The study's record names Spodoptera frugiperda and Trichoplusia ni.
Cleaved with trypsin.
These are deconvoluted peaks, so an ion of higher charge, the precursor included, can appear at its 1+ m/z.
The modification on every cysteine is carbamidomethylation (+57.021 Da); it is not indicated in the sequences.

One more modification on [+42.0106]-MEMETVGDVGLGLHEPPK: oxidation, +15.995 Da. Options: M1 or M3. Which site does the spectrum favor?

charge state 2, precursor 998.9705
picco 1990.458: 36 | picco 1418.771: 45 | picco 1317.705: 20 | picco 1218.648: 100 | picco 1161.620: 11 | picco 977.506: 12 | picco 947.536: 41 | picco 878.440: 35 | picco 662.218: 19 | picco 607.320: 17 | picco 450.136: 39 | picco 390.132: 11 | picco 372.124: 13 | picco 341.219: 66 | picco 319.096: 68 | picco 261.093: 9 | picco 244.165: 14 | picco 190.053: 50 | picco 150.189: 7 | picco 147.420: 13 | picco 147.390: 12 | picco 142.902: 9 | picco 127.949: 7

It is on M1, making the peptide [+42.0106]-M[+15.9949]EMETVGDVGLGLHEPPK. Compatible with b1 at 190.053 and b2 at 319.096: M1. Not compatible: M3.

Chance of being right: 99%
Fragment assignments: 244.165 -> y2 +PK, 341.219 -> y3 +P, 607.320 -> y5 +HE, 947.536 -> y9, 1161.620 -> y11 +DV, 1218.648 -> y12 +G, 1317.705 -> y13 +V, 1418.771 -> y14 +T, 190.053 -> b1 +[+42.0106]-M[+15.9949], 319.096 -> b2 +E, 450.136 -> b3 +M, 662.218 -> b5-H2O, 261.093 -> int EM, 372.124 -> int EME-H2O, 390.132 -> int EME